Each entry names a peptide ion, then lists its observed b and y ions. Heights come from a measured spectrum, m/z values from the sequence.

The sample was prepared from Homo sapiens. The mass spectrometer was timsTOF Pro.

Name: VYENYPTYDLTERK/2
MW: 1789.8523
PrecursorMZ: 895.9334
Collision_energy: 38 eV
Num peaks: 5
303.214 912 y2
506.225 999 b4
646.388 380 y5
669.288 956 b5
1122.579 532 y9

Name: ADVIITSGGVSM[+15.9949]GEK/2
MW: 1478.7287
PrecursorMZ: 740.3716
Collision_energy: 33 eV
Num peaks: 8
286.140 999 b3
399.224 528 b4
512.308 634 b5
723.334 641 y7
780.356 382 y8
867.388 471 y9
968.435 788 y10
1081.519 739 y11

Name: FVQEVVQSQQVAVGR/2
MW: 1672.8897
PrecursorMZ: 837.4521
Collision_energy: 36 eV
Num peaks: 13
232.140 445 y2
375.203 385 b3
402.246 355 y4
504.245 999 b4
603.314 337 b5
629.373 376 y6
702.382 130 b6
757.432 363 y7
830.441 246 b7
844.464 281 y8
972.522 333 y9
1071.591 255 y10
1442.764 290 b13

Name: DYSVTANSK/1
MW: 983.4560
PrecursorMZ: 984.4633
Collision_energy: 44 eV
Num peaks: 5
366.130 999 b3
419.225 872 y4
520.273 197 y5
706.373 570 y7
838.358 197 b8

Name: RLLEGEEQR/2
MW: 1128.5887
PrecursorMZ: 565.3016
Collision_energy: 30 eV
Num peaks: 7
303.178 566 y2
432.220 999 y3
512.319 850 b4
569.341 299 b5
698.383 480 b6
827.426 637 b7
955.484 425 b8

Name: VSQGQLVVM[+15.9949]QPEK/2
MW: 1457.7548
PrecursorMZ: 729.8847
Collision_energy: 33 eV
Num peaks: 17
315.166 308 b3
372.188 214 b4
373.208 586 y3
500.246 636 b5
501.267 522 y4
613.330 924 b6
648.302 616 y5
712.399 517 b7
747.371 999 y6
811.467 561 b8
846.439 581 y7
958.503 159 b9
959.523 557 y8
1086.561 447 b10
1087.582 462 y9
1144.603 726 y10
1272.662 353 y11

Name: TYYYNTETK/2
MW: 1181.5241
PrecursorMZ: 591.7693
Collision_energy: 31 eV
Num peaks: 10
248.160 716 y2
265.118 697 b2
377.203 395 y3
428.182 465 b3
478.251 999 y4
591.245 344 b4
592.294 799 y5
755.357 609 y6
918.420 818 y7
1081.484 362 y8

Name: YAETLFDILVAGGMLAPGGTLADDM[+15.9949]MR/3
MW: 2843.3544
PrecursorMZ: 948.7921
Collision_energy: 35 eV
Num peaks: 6
590.260 999 y11^2
683.249 77 y5
867.370 377 y7
953.461 630 b8
1066.546 484 b9
1179.513 277 y11

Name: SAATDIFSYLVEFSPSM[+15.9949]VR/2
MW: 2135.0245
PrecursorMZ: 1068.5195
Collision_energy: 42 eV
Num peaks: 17
274.187 727 y2
446.188 951 b5
559.272 695 b6
605.308 336 y5
692.340 639 y6
706.341 999 b7
793.373 448 b8
839.408 655 y7
956.436 312 b9
968.451 879 y8
1067.519 376 y9
1069.520 959 b10
1168.589 431 b11
1180.603 168 y10
1297.631 384 b12
1343.666 280 y11
1531.731 152 b14

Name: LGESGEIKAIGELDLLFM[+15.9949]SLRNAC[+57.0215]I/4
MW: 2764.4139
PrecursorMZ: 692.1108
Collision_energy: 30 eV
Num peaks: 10
407.719 548 b8^2
528.290 425 b11^2
620.812 681 y10^2
686.336 220 b7
706.867 999 b14^2
763.409 804 b15^2
814.430 758 b8
976.503 651 y17^2
1040.550 56 y18^2
1240.618 302 y10

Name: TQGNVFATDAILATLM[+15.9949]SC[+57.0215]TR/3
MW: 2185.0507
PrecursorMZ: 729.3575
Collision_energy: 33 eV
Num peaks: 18
392.178 515 y6^2
401.178 393 b4
442.702 953 y7^2
500.246 582 b5
523.229 575 y4
534.762 885 y9^2
647.315 310 b6
670.265 999 y5
718.352 613 b7
783.349 371 y6
884.396 439 y7
934.427 492 b9
955.434 333 y8
978.979 703 y18^2
1005.464 424 b10
1043.009 356 y19^2
1068.518 68 y9
1118.548 272 b11